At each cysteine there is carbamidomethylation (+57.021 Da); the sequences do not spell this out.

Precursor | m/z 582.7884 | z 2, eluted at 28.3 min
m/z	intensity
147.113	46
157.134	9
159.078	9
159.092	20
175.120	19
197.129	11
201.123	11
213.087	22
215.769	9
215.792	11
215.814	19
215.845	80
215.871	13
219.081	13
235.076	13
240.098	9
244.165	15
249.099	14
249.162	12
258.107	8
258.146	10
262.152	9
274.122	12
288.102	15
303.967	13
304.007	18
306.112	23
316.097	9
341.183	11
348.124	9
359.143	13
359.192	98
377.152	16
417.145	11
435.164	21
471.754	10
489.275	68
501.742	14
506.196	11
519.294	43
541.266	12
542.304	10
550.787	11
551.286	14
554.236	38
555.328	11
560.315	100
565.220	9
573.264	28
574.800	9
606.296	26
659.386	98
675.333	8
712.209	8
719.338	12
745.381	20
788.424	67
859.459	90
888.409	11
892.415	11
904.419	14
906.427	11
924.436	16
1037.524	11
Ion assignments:
y1 +R	175.120
y2 +S	262.152
y5 +GGL	489.275
y6 +A	560.315
y7 +V	659.386
y8 +E	788.424
y9 +A	859.459
b2 +AS	159.078
b3 +M(+15.99)	306.112
b4 +A	377.152
b5 +E	506.196
y6-H2O	542.304
b3-H2O	288.102
b4-H2O	359.143
b6-CH4SO	541.266
precursor-CH4SO++	550.787
internal-GLS	258.146
internal-M(+15.99)AE	348.124
precursor-CH4SO++ iso1	551.286
Interpretation: ASM(+15.99)AEVAGGLSR
Match confidence: high, 99%
Monoisotopic mass: 1163.5605 Da
Share of listed intensity explained: 42%
Source protein: Elastin microfibril interfacer 3 (EMILIN3, F1N2E4)
Taxon: Bos taurus
Neutral mass: 1163.562 Da
Residues whose order the peaks leave open: A1-S2, G8-L10

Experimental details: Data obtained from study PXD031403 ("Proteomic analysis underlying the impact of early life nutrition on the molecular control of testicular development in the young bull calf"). Species: Bos taurus. Conditions of this sample: material: testes parenchyma. Digestion enzyme: trypsin. The fragmentation method was HCD, and the measurements were made on Q Exactive.